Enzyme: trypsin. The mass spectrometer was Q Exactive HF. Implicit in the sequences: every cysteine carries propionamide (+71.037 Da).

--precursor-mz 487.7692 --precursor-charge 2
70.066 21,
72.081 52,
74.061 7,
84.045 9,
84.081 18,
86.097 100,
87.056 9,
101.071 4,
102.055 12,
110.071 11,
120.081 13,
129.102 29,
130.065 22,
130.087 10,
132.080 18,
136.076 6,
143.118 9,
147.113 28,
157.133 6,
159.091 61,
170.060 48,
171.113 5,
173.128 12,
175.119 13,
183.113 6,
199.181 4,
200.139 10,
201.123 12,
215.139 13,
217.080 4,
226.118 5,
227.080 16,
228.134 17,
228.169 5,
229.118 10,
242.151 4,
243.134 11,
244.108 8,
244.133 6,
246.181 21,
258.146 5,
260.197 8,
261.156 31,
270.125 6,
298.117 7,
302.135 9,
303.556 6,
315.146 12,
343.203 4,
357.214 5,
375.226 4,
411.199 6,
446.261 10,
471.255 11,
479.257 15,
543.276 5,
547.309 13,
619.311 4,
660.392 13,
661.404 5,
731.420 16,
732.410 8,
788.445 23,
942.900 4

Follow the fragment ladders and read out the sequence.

The neutral mass of the precursor (m/z 487.7692, 2+) is 973.524 Da.

y ions read from the C-terminal end; the starting point is water plus a proton (19.018):
y1 147.113: +128.095 = K
y2 246.181: +99.068 = V
y3 375.226: +129.045 = E
y4 446.261: +71.035 = A
y5 547.309: +101.048 = T
y6 660.392: +113.083 = L/I
y7 731.420: +71.028 = A
y8 788.445: +57.025 = G
What remains between the final y ion and the whole peptide (MH+)? 186.09 = W

The b-ion series, read from the N-terminus, with a start of 1.007 (one proton):
b2 244.108: +243.101 = a gap (could be D + Q, or E + N, or G + W, in either order)
b3 315.146: +71.038 = A

matched_peptide = WGAITAEVK; calculated_mass = 973.523 Da. The mass differences alone cannot distinguish L from I.

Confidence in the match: firm
Ion assignments: imm. V (72.081), imm. T (74.061), imm. E-H2O (84.045), imm. K-NH3 (84.081), imm. L/I (86.097), imm. E (102.055), y1-H2O (129.102), y1-NH3 (130.087), y1 (147.113), imm. W (159.091), internal EV-CO (201.123), internal IT (215.139), y2-H2O (228.169), internal EV (229.118), internal GAI (242.151), b2 (244.108), y2 (246.181), internal TAE (302.135), b3 (315.146), y3-H2O (357.214), y3 (375.226), y4 (446.261), parent-NH3²⁺ (479.257), y5 (547.309), y6 (660.392), y7 (731.420), y8 (788.445)